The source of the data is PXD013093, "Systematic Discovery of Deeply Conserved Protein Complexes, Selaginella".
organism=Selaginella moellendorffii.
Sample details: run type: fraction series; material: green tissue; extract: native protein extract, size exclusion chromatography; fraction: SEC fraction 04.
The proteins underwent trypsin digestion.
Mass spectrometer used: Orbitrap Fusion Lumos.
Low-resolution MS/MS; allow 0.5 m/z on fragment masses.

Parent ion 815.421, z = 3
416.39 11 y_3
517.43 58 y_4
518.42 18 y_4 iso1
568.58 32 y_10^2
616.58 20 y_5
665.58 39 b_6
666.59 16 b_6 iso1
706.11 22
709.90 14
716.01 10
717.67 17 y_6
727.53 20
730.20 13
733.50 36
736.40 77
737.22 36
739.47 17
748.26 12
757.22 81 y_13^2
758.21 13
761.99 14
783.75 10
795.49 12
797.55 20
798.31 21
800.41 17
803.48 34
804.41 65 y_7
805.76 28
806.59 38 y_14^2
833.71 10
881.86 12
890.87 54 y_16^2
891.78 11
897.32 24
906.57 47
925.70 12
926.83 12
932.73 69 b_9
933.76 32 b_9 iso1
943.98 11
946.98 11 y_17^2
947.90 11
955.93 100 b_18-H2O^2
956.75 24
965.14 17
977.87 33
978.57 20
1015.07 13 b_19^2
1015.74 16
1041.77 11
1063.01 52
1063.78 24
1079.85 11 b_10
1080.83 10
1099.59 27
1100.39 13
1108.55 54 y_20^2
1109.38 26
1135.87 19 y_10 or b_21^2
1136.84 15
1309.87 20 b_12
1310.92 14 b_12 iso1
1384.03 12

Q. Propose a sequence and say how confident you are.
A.
#1 TQPPQLPAVFDDPSFSTVTIQR 99%

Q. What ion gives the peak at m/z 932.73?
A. Peak at m/z 932.73, assigned b_9: the first 9 residues (TQPPQLPAV), charge 1+.

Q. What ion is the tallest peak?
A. Ion: b_18-H2O^2. m/z: 955.93. Corresponds to the first 18 residues (TQPPQLPAVFDDPSFSTV), charge 2+ after loss of water.